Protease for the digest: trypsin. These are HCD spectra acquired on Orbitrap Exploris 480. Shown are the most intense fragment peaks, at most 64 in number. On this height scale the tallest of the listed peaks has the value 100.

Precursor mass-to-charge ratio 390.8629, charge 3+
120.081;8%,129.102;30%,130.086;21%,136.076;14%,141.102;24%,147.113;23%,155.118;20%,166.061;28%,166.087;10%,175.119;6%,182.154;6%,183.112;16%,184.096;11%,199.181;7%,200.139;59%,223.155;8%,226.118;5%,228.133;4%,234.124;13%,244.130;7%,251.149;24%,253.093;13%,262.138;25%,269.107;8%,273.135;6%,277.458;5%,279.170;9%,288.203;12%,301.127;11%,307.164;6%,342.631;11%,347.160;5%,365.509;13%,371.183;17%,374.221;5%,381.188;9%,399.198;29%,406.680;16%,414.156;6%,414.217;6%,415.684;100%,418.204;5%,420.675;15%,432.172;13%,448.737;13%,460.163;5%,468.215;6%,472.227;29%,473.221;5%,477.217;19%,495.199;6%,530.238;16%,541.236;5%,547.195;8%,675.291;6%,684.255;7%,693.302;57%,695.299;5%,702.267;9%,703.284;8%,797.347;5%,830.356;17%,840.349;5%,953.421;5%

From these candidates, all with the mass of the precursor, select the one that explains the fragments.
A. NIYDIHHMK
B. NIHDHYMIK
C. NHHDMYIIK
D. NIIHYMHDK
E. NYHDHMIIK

D, NIIHYMHDK.

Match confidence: secure
Ions assigned: {"129.102": "y1-H2O+", "130.086": "y1-NH3+", "136.076": "immonium Y", "147.113": "y1+", "200.139": "a2+", "223.155": "int. IH-CO", "228.133": "b2+", "244.130": "y2-H2O+", "251.149": "int. IH", "253.093": "int. HD", "262.138": "y2+", "269.107": "int. MH", "273.135": "int. HY-CO", "277.458": "y6+++", "301.127": "int. HY", "347.160": "y5++", "381.188": "y3-H2O+", "399.198": "y3+", "406.680": "y6-H2O++", "415.684": "y6++", "432.172": "int. HYM", "472.227": "y7++", "530.238": "y4+", "547.195": "int. YMHD", "675.291": "y5-H2O+", "693.302": "y5+", "830.356": "y6+"}